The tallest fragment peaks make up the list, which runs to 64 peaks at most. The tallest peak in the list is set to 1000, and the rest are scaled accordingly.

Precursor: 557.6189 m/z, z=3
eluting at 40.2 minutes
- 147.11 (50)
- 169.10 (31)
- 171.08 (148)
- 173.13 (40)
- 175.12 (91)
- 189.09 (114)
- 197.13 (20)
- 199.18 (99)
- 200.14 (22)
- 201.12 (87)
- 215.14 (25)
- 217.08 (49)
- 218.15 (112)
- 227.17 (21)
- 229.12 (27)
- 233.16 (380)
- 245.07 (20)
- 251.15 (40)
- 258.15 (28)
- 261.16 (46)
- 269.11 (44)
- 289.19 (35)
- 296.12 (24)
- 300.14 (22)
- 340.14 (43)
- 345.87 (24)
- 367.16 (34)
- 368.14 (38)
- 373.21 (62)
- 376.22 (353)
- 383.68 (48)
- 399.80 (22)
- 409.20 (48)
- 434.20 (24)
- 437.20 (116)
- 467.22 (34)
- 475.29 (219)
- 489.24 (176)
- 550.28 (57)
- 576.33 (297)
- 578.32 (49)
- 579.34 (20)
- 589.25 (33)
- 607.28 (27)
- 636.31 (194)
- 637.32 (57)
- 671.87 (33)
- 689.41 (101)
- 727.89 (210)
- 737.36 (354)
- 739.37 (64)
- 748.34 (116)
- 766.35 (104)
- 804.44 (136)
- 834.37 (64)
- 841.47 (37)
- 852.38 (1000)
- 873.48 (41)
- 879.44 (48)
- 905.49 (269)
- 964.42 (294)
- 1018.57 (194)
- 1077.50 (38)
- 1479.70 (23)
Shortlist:
  ESPAMHITDLTVSAAK (prob. 99%)
Modified residues: none | Elemental formula: C71H119N19O25S | Calculated monoisotopic mass: 1669.8345 Da | Cleavages seen: 12 of 15 | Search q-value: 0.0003 | Precursor neutral mass: 1669.835 Da | Order not shown by the fragments: E1-S2, P3-M5
Ion assignments:
y1	147.11
internal PA	169.10
a2	189.09
internal IT-H2O	197.13
y2-H2O	200.14
y2-NH3	201.12
internal IT	215.14
b2	217.08
y2	218.15
internal DL	229.12
internal HI	251.15
internal VSA	258.15
internal MH	269.11
y3	289.19
b3-H2O	296.12
internal PAM	300.14
internal AMH	340.14
b4-H2O	367.16
y4	376.22
b7^2+	383.68
b8^2+	434.20
internal PAMH	437.20
internal HITD	467.22
y5	475.29
internal PAMHI	550.28
y6	576.33
y11^2+	578.32
y7	689.41
y14^2+	727.89
b7-H2O	748.34
b7	766.35
y8	804.44
y9	905.49
b9-H2O	964.42
y10	1018.57
b10-H2O	1077.50

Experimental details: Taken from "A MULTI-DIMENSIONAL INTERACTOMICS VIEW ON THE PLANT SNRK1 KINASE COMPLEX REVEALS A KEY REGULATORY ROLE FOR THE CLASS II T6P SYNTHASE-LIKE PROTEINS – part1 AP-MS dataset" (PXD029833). Source species: Arabidopsis thaliana. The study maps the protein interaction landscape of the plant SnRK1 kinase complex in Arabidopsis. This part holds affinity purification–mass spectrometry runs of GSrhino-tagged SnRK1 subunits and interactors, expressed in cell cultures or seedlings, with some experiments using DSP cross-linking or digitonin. Enzymatic digestion was performed using trypsin.